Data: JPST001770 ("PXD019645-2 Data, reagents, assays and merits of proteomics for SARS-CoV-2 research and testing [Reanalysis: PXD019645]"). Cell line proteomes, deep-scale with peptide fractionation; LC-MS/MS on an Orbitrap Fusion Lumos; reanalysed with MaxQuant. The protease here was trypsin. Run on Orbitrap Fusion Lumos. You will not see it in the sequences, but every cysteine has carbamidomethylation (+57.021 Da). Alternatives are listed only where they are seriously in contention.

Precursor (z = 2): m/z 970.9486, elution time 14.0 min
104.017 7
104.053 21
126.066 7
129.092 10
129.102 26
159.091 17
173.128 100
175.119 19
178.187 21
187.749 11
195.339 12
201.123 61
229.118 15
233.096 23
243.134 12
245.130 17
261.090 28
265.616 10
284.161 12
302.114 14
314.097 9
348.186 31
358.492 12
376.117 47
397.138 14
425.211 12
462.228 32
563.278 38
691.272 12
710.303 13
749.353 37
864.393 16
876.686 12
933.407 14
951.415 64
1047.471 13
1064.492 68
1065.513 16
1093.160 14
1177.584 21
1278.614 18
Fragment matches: 348.186 y3, 462.228 y4, 563.278 y5, 749.353 y6, 864.393 y7, 951.415 y8, 1064.492 y9, 1177.584 y10, 1278.614 y11, 201.123 b2, 129.102 y1-18, 933.407 y8-18, 1047.471 y9-17, 173.128 a2, 233.096 int(ME-28), 245.130 int(IM), 261.090 int(ME), 302.114 int(DW), 376.117 int(MED), 104.053 Imm-M, 159.091 Imm-W
Plausible peptides:
  SIMEDSTILSDWTNSNK (99%)
Cleavages seen: 10 of 16
Neutral mass: 1939.883 Da